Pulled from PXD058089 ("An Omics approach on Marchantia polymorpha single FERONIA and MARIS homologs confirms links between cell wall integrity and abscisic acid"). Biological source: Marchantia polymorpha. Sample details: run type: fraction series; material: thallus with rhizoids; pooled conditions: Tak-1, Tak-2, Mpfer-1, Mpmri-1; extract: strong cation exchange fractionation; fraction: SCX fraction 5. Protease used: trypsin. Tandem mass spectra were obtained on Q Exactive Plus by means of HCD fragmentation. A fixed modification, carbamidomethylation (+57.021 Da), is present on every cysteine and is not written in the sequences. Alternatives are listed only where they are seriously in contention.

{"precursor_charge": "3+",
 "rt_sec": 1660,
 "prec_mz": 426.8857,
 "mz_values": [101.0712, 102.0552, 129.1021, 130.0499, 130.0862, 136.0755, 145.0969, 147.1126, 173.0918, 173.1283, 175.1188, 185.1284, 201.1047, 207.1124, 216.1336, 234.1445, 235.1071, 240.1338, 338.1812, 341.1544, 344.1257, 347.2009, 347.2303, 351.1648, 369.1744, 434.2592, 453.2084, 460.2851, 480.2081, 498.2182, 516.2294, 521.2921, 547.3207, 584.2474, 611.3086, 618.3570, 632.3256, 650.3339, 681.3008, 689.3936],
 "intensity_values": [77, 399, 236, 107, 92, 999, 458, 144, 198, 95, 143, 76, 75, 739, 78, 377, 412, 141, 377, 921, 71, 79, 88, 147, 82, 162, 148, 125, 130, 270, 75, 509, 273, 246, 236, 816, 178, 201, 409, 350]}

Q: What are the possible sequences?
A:
* EKEELESSLSK (high, 99%)

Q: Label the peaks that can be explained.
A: 102.06 a1 | 129.10 y1-H2O | 130.09 y1-NH3 | 147.11 y1 | 216.13 y2-H2O | 234.14 y2 | 240.13 b2-H2O | 347.23 y3 | 369.17 b3-H2O | 434.26 y4 | 498.22 b4-H2O | 516.23 b4 | 521.29 y5 | 611.31 b5-H2O | 632.33 y6-H2O | 650.33 y6